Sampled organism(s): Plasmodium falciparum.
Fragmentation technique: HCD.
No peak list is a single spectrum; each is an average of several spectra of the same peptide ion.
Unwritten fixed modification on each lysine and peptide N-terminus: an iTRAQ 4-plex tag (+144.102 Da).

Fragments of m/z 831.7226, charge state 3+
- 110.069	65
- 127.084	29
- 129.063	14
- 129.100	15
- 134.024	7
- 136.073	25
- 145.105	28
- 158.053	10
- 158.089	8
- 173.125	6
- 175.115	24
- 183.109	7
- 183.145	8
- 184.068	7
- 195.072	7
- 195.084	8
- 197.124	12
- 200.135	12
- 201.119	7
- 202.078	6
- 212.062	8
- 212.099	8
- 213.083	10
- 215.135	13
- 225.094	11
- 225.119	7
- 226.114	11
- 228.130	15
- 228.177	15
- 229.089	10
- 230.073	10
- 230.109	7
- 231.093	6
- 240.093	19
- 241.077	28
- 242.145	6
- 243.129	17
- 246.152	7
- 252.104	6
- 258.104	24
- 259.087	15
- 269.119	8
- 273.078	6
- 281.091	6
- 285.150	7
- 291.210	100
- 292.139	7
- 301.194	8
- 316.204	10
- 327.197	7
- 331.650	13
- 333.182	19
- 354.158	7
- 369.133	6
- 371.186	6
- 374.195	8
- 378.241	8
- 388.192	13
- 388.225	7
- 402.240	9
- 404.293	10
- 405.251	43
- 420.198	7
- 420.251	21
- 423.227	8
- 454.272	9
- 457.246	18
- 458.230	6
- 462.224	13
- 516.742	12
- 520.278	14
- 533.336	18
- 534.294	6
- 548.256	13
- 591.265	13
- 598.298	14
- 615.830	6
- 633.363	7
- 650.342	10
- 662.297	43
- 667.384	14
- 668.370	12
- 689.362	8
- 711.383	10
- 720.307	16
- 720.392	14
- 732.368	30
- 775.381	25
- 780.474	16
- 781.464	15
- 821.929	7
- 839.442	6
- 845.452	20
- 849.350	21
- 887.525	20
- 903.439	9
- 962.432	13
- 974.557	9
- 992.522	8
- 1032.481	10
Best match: M(+15.99)QQNIQELEEQLEEEESAR (99%)
Calculated mass: 2492.1459 Da; Bonds covered: 15 of 18
Assigned peaks: y1 at 175.115, y2 at 246.152, y3 at 333.182, y4 at 462.224, y5 at 591.265, y6 at 720.307, y7 at 849.350, y8 at 962.432, b1 at 292.139, b2 at 420.198, b3 at 548.256, b4 at 662.297, b5 at 775.381, b6 at 903.439, b7 at 1032.481, y1-17 at 158.089, b4-64 at 598.298, b5-64 at 711.383, b6-64 at 839.442, tag ion at 145.105